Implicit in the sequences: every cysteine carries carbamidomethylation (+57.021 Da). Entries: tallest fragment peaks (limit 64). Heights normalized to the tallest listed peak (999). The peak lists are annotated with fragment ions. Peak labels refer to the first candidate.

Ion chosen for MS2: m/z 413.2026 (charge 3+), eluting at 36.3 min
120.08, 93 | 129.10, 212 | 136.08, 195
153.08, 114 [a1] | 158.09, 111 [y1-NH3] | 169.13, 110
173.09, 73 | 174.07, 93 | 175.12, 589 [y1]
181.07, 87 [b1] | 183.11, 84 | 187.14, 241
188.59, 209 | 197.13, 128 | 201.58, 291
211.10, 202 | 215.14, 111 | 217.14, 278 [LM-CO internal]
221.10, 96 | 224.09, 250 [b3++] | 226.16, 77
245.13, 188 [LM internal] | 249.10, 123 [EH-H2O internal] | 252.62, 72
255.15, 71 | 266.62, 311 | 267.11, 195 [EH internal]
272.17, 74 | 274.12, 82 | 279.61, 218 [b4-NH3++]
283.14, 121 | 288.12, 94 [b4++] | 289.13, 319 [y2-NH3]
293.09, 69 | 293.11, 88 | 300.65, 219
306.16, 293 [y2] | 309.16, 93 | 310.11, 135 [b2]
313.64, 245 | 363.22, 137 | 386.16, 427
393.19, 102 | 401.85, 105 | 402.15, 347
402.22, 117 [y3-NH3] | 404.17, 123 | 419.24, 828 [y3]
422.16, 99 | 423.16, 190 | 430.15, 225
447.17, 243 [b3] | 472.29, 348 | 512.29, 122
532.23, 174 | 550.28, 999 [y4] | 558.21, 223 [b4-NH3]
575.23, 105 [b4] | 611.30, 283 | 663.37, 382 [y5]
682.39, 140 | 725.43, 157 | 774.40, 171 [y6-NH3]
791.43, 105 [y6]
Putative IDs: {"[+43.0058]-HEHQLMLMR": "99%"}
Modified residues: carbamylation on the N-terminus
Elemental formula: C51H84N18O14S2
Calculated monoisotopic mass: 1236.5856 Da
Matched intensity: 48%
Bond coverage: 8 of 8
Residues the ladder does not order: none

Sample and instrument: Derived from Homo sapiens. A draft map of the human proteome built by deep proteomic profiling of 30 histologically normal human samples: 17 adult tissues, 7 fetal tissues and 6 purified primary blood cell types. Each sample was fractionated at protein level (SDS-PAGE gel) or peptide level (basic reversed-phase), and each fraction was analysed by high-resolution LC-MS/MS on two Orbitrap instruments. Sample details: clinical group: histologically normal; time: adult; material: CD4+ T cells; extract: basic reversed-phase peptide fractionation; method: basic reversed-phase fractionation, LTQ Orbitrap Elite; fraction: 08. Digestion of the proteins employed trypsin. Fragmentation mode: HCD.